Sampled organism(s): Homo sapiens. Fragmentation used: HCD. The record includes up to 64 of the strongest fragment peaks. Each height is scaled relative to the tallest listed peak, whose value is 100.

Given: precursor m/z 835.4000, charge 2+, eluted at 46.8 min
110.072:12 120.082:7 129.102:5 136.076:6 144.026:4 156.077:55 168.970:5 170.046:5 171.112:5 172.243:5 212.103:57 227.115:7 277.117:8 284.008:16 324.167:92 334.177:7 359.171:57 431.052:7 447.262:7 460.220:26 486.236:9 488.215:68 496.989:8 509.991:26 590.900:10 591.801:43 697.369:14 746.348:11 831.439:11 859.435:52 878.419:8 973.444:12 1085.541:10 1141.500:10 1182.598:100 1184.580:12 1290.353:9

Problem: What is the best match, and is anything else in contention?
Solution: PNFEPPQYPYIPAH - 90%

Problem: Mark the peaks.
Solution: H immonium (110.07), F immonium (120.08), Y immonium (136.08), y1 (156.08), b2 (212.10), y2 (227.12), internal FE (277.12), y3 (324.17), b3 (359.17), a4 (460.22), y8-NH3 2+ (486.24), b4 (488.22), y10 2+ (591.80), y6 (697.37), internal PPQYPY (746.35), b8 (973.44), y9 (1085.54), y10 (1182.60)